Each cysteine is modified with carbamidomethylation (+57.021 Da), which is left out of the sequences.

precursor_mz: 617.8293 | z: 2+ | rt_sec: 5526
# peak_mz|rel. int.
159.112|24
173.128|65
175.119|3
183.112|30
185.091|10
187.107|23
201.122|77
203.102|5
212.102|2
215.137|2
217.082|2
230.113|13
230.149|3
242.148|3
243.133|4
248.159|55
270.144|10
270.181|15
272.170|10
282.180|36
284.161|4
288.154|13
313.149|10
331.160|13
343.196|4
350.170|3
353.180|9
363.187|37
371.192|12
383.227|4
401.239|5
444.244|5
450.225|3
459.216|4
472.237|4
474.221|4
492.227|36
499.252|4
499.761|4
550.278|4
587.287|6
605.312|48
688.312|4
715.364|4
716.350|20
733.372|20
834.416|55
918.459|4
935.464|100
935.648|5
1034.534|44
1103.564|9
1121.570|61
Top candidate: ISLSTQLEDTK (toss-up, 60%) or ISSLTQLEDTK (toss-up, 40%)
Observed mass: 1233.644 Da
Assignments for the first candidate: 201.122 (b_2) | 173.128 (a_2) | 1121.570 (y_10) | 834.416 (y_7) | 248.159 (y_2) | 605.312 (y_5) | 1034.534 (y_9) | 363.187 (y_3) | 492.227 (y_4) | 183.112 (b_2-H2O) | 733.372 (y_6) | 716.350 (y_6-NH3) | 230.113 (int(TQ)) | 288.154 (int(SLS)) | 371.192 (int(QLE)) | 270.144 (int(SLS-H2O)) | 1103.564 (y_10-H2O) | 353.180 (int(QLE-H2O)) | 401.239 (b_4) | 472.237 (int(TQLE)) | 474.221 (y_4-H2O) | 715.364 (y_6-H2O) | 383.227 (b_4-H2O) | 243.133 (int(LE)) | 343.196 (int(TQL)) | 242.148 (int(QL)) | 230.149 (y_2-H2O) | 212.102 (int(TQ-H2O)) | 217.082 (int(DT)) | 215.137 (int(LE-CO))

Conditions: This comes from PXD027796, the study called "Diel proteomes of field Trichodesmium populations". Recorded for this sample: organism: Trichodesmium; material: colonies of mixed morphology; setting: open ocean surface, subtropical Atlantic; extract: SDS protein extract, tryptic digest. Enzyme used for proteolysis: trypsin. Instrument | Q Exactive HF.